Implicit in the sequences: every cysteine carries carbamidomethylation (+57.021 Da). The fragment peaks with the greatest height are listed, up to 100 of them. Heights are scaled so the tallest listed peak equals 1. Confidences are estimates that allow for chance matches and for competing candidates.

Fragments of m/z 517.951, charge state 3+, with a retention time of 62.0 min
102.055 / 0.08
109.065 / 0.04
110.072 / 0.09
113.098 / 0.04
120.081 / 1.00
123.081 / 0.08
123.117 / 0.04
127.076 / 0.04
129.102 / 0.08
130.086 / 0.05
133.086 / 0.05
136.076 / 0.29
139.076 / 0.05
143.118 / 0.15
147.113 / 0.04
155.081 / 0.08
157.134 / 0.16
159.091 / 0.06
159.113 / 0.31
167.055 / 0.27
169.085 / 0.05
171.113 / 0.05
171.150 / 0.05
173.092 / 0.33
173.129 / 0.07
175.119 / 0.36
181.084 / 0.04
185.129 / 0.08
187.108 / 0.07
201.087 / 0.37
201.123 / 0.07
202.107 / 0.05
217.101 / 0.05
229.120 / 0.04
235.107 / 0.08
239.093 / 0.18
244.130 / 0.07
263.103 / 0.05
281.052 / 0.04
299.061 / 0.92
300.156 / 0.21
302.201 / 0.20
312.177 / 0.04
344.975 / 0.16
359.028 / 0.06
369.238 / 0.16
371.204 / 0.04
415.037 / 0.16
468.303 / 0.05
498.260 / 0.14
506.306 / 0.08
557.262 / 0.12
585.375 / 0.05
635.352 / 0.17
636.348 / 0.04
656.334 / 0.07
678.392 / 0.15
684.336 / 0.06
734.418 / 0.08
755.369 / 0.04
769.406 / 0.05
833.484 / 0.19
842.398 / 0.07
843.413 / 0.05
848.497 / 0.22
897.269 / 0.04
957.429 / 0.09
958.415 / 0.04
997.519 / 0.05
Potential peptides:
  AEAIGIEVIVGEHSK	90%
Calculated mass: 1550.8304 Da | Intensity explained: 16% | Bonds covered: 7 of 14 | Organism: Phaeodactylum tricornutum | Neutral mass: 1550.831 Da | Order not fixed by the main ion series: A1-E2, A3-I6, E7-V8, G11-E12, H13-S14
Peak assignments: y1 = 147.11, y3 = 371.20, y5 = 557.26, y6 = 656.33, y7 = 769.41, y9 = 997.52, b2 = 201.09, y1-H2O = 129.10, y1-NH3 = 130.09, a2 = 173.09, a3 = 244.13, immonium E = 102.06, immonium H = 110.07

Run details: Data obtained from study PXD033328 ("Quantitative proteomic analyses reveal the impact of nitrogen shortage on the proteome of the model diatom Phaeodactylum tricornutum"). The sample was obtained from Phaeodactylum tricornutum. The peptides come from proteins digested with trypsin. Fragmentation: HCD; instrument: Q Exactive HF.